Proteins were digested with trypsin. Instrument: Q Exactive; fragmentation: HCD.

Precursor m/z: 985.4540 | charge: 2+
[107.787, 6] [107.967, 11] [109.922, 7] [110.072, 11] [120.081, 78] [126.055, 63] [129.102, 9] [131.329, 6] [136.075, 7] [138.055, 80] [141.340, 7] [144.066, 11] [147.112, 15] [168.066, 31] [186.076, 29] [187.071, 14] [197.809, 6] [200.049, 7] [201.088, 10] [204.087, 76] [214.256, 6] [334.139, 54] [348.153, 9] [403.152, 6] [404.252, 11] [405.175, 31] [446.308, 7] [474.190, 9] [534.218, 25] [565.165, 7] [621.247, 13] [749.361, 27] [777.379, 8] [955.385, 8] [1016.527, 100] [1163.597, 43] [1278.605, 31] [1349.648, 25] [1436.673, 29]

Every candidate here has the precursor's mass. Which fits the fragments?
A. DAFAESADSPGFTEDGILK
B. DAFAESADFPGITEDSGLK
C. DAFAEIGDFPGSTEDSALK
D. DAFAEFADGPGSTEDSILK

Choose B, DAFAESADFPGITEDSGLK. Matching b and y ions: 10 for A, 13 for B, 6 for C and 6 for D.

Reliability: very strong, 99%
Peak assignments: 120.081 (Imm-F), 129.102 (y(1)-H2O+), 147.112 (y(1)+), 187.071 (b(2)+), 201.088 (internal AE), 334.139 (b(3)+), 348.153 (internal FAE), 404.252 (y(4)+), 405.175 (b(4)+), 534.218 (b(5)+), 621.247 (b(6)+), 749.361 (y(7)+), 1016.527 (y(10)+), 1163.597 (y(11)+), 1278.605 (y(12)+), 1349.648 (y(13)+), 1436.673 (y(14)+)